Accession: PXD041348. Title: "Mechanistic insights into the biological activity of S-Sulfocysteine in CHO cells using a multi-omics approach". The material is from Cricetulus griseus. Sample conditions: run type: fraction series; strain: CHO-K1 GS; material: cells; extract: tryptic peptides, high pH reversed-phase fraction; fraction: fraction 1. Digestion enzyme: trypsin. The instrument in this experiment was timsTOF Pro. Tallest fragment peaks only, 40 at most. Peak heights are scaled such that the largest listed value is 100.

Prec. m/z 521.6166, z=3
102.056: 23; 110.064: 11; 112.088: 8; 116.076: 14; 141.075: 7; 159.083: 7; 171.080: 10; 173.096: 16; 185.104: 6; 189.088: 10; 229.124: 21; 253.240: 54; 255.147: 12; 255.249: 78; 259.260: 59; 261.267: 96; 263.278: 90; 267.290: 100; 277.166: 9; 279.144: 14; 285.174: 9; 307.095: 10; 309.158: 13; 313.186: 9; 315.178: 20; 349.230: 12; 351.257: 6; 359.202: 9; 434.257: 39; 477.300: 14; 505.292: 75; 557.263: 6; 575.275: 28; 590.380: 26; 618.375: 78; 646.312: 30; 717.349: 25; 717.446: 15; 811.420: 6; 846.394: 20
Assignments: 359.202 [y(3)], 575.275 [y(5)], 646.312 [y(6)], 717.349 [y(7)], 846.394 [y(8)], 434.257 [b(1)], 505.292 [b(2)], 618.375 [b(3)], 717.446 [b(4)], 255.147 [y(2)-NH3], 557.263 [y(5)-H2O], 477.300 [a(2)], 590.380 [a(3)], 102.056 [imm. E], 112.088 [imm. R-NH3]
ID: [TMTpro]-EALVEAASESPR - very strong
Modifications: a TMTpro tag on the N-terminus | Cleavages seen: 8 of 11 | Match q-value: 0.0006 | Order not shown by the fragments: S8-E9, S10-R12